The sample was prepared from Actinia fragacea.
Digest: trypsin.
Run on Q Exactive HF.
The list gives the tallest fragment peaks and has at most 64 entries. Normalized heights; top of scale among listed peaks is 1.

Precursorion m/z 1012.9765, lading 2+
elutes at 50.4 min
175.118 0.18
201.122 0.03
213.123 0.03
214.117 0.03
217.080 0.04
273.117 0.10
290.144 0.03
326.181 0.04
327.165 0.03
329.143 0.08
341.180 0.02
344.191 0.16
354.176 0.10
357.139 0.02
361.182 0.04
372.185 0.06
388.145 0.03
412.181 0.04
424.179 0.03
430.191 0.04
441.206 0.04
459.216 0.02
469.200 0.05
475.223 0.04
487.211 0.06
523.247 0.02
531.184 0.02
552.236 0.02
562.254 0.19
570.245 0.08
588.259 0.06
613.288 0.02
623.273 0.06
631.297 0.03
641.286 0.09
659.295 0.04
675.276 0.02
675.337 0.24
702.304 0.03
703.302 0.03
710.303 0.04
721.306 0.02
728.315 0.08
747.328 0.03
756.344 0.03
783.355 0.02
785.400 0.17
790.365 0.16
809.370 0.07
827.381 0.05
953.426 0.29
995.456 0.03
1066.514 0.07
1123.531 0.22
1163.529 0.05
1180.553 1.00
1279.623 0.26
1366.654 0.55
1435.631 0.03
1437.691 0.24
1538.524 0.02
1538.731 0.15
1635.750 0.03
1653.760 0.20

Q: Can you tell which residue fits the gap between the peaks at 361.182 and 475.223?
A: Here the gap is 114.041, a match for asparagine (N) with its residue mass of 114.043.

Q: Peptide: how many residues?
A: 21 amino acid residues.

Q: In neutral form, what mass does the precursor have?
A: Applying (m/z − 1.00728) × 2 yields 2023.938 Da.

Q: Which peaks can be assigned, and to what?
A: {"175.12": "y1", "290.14": "y2", "361.18": "y3", "475.22": "y4", "562.25": "y5", "675.34": "y6", "790.37": "y7", "953.43": "y8", "1066.51": "y9", "1123.53": "y10", "1180.55": "y11", "1279.62": "y12", "1366.65": "y13", "1437.69": "y14", "1538.73": "y15", "1653.76": "y16", "827.38": "y16^2+", "273.12": "b4", "372.19": "b5", "487.21": "b6", "588.26": "b7", "659.30": "b8", "1163.53": "y11-17", "1635.75": "y16-18", "354.18": "b5-18", "469.20": "b6-18", "570.25": "b7-18", "641.29": "b8-18", "728.32": "b9-18", "344.19": "a5", "459.22": "a6", "631.30": "a8", "201.12": "IS internal", "214.12": "GGV internal", "217.08": "DT internal", "329.14": "GGVD internal", "388.15": "SNAD internal", "430.19": "DISN internal"}

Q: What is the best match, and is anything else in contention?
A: GTGGVDTASVGGIYDISNADR
Posterior probability: 99%